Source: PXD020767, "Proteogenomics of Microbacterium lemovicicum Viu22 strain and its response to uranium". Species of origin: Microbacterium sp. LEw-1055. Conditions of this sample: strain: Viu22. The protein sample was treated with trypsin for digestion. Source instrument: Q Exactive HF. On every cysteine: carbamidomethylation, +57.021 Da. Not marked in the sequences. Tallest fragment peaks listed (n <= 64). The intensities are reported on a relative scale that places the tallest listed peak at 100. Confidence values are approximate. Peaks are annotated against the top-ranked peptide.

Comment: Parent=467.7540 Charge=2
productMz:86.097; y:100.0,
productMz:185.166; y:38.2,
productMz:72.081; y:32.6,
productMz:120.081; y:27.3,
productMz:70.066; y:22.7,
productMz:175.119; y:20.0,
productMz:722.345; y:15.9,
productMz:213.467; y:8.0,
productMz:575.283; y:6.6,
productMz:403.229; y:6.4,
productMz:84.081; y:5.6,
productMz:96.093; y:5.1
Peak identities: 72.081 (imm V) | 86.097 (imm L/I) | 120.081 (imm F) | 175.119 (y1) | 185.166 (a2) | 403.229 (y3) | 575.283 (y5) | 722.345 (y6)
Best match: IVFGDVER
Match confidence: confident, 99%
Elemental formula: C42H67N11O13
Theoretical neutral mass: 933.4920 Da
Bonds covered: 4 of 7
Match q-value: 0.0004
Observed mass: 933.493 Da
Stretches of unproven order: I1-V2, G4-D5, V6-E7